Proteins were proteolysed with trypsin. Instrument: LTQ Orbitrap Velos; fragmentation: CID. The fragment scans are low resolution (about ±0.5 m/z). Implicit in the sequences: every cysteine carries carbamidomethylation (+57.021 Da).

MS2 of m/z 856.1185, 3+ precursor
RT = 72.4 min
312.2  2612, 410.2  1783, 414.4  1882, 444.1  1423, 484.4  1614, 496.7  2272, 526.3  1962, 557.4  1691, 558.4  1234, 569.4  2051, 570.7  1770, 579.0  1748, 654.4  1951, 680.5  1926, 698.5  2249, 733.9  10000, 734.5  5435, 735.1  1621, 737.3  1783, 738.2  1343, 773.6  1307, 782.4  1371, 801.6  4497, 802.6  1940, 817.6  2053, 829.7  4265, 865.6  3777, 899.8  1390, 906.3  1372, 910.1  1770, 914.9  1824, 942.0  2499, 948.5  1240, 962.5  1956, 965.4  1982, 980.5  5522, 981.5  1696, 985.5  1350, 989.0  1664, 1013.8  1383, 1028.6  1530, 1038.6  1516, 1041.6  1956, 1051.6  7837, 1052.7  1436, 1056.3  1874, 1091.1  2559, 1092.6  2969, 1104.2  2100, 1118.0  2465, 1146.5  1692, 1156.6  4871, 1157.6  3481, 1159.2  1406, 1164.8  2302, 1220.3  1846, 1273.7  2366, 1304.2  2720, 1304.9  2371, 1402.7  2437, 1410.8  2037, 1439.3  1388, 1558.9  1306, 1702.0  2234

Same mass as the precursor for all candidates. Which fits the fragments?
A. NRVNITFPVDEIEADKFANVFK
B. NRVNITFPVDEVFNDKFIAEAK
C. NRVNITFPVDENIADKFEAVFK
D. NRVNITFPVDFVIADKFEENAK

Answer: D
Per candidate, the matched b and y ions number 7 for A, 7 for B, 8 for C and 17 for D.

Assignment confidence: almost certain
Annotated peaks: b4 (484.4), b10++ (579.0), b6-H2O (680.5), b6 (698.5), y6 (737.3), y7 (865.6), y8-H2O (962.5), y8 (980.5), y8 M+1 (981.5), y17++ (985.5), b17++ (989.0), b9 (1041.6), y9 (1051.6), y9 M+1 (1052.7), b19++ (1118.0), b10 (1156.6), b10 M+1 (1157.6), y10 (1164.8), b12 (1402.7), y12 (1410.8), b15 (1702.0)